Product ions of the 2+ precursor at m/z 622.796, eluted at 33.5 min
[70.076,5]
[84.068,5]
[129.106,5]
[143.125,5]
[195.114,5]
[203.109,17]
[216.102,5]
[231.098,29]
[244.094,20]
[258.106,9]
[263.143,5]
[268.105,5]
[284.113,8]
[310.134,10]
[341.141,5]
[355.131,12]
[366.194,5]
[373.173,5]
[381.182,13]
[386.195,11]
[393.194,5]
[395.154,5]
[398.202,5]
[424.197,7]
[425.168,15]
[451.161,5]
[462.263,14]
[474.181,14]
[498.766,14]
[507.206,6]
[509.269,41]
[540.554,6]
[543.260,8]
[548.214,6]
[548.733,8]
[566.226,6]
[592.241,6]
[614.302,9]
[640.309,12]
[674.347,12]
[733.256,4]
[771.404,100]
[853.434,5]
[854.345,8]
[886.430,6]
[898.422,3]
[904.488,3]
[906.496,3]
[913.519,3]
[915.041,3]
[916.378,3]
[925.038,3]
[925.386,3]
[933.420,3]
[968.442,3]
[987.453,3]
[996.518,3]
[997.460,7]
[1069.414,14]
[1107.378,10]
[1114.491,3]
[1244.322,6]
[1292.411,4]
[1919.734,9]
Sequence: TEQDPPDAKML
P(correct): 99%
Mods: none
Chemical formula: C52H85N13O20S
Share of listed intensity explained: 45%
Bond coverage: 6 of 10
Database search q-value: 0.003
Observed mass: 1243.577 Da
Residues the ladder does not order: T1-E2, P6-A8, M10-L11
What each peak is:
  231.098 b2
  263.143 y2
  341.141 b3-H2O
  425.168 internal-DPPD
  474.181 b4
  509.269 internal-PPDAK
  543.260 internal-PDAKM
  548.733 b10-NH3++
  640.309 internal-PPDAKM
  674.347 y6
  771.404 y7
  854.345 b8
  886.430 y8
  997.460 y9-NH3

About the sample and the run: The sample originates from Homo sapiens. Sample conditions: strain: LCL 721.220; material: B-lymphoblast cell line; genotype: HLA-B*44:05 with tapasin; extract: MHC class I immunoaffinity purified peptides, acid eluted; fraction: 1. Digestion enzyme: none used. The spectra were recorded on TripleTOF 5600.